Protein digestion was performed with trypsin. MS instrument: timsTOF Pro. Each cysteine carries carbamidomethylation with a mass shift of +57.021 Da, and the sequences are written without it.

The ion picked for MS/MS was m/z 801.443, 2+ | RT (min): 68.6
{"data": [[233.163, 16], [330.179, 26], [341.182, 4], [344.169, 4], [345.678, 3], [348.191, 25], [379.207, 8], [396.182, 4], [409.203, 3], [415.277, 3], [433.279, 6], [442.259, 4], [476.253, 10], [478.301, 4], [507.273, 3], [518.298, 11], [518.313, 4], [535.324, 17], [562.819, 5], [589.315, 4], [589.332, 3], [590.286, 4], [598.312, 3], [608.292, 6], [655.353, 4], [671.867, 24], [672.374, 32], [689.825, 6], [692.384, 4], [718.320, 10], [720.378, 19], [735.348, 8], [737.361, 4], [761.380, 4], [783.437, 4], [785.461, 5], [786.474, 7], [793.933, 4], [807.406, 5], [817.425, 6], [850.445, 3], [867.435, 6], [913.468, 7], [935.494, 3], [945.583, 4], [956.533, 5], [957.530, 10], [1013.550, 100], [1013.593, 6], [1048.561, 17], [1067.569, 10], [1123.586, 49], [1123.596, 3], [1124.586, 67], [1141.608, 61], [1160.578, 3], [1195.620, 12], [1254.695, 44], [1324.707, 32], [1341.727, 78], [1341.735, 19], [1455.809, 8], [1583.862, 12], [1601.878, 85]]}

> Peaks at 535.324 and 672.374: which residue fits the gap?
The residue mass of histidine (H) is 137.059, which matches the gap of 137.050.

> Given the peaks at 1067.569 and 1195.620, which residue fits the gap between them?
They sit 128.051 apart, and that matches glutamine (Q) (residue mass 128.059).

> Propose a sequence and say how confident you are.
FLSIQGGNLHQLFK, 99%

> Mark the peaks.
535.324: y4
672.374: y5
785.461: y6
956.533: y8
1013.550: y9
507.273: y9(2+)
1141.608: y10
1254.695: y11
1341.727: y12
348.191: b3
589.332: b5
817.425: b8
1067.569: b10
1195.620: b11
598.312: b11(2+)
518.298: y4-NH3
655.353: y5-NH3
1124.586: y10-NH3
1324.707: y12-NH3
330.179: b3-H2O
913.468: b9-NH3
589.315: b11-H2O(2+)
233.163: a2
1601.878: parent
379.207: int LHQ

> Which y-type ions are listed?
y4, y5, y6, y8, y9, y10, y11 and y12.